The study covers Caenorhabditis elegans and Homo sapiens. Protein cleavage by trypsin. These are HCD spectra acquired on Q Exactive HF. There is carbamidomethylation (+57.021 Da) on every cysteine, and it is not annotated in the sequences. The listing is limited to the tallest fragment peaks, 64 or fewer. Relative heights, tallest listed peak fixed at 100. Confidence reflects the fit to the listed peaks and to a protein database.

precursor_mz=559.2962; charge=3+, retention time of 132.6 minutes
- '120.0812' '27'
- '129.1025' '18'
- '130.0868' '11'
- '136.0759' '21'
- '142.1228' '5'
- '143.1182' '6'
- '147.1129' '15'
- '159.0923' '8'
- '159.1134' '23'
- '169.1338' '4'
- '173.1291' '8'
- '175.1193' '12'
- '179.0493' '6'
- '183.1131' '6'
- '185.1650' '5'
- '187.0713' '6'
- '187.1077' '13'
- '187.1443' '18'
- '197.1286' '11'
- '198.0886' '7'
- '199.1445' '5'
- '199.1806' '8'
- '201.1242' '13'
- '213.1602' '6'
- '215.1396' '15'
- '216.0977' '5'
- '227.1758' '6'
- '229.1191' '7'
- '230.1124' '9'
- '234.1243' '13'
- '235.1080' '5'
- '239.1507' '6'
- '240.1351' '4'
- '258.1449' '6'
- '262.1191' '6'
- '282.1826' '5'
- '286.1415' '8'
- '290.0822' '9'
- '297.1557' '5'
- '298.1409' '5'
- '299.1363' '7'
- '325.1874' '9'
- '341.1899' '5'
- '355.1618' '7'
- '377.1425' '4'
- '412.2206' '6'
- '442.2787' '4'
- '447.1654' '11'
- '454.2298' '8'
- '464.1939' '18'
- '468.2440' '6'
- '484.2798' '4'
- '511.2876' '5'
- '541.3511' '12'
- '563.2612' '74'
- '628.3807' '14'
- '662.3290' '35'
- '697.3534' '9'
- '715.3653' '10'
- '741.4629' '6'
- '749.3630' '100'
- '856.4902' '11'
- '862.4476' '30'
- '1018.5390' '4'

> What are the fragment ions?
179.0493  y1
464.1939  y3
563.2612  y4
662.3290  y5
749.3630  y6
862.4476  y7
1018.5390  y9
215.1396  b2
715.3653  b7
290.0822  y2-H2O
447.1654  y3-NH3
197.1286  b2-H2O
325.1874  b3-H2O
412.2206  b4-H2O
511.2876  b5-H2O
697.3534  b7-H2O
187.1443  a2
159.1134  SV-CO internal
173.1291  LS-CO internal
183.1131  LS-H2O internal
185.1650  VL-CO internal
187.0713  EG internal
187.1077  SV internal
198.0886  QS-H2O internal
199.1445  VV internal
201.1242  LS internal
213.1602  VL internal
216.0977  QS internal
229.1191  VE internal
230.1124  TQ internal
286.1415  VEG internal
442.2787  SVVR internal

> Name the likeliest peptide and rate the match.
ITQSVEGVLSVVREC
Match confidence: 0.99